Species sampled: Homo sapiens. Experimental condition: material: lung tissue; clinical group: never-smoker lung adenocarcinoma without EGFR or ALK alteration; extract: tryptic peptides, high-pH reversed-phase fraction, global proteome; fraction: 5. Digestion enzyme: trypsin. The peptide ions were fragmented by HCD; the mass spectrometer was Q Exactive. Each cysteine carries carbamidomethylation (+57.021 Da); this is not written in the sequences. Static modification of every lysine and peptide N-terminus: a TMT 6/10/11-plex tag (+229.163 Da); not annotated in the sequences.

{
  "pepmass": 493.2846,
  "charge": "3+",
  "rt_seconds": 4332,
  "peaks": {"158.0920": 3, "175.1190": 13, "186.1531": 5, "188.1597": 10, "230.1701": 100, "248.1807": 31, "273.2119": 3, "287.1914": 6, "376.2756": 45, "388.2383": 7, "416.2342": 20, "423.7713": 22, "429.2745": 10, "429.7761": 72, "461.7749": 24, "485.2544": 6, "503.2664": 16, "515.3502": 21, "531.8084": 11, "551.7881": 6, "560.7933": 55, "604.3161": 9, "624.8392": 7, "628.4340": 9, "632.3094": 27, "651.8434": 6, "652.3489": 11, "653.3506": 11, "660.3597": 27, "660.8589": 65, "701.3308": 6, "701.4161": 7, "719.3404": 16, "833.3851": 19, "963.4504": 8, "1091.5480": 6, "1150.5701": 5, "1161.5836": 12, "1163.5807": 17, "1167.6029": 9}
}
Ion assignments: cleaved tag at 230.1701; b1 at 287.1914; y1 at 376.2756; a2 at 388.2383; b2 at 416.2342; y5^2 at 423.7713; b3-H2O at 485.2544; b3 at 503.2664; y2-NH3 at 515.3502; y7^2 at 531.8084; b8^2 at 551.7881; a4 at 604.3161; y3-NH3 at 628.4340; b4 at 632.3094; b5-H2O at 701.3308; b5 at 719.3404; b6 at 833.3851
Top candidate: GESESNLRK - 0.99
PTMs: only the fixed ones
Elemental formula: C56[13C]8H110N16[15N]2O21
Calculated mass: 1476.8302 Da
Precursor error: +1.2 ppm
Share of listed intensity explained: 45%
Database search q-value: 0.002
Protein: Transitional endoplasmic reticulum ATPase (VCP, P55072)
Protein positions: 280-288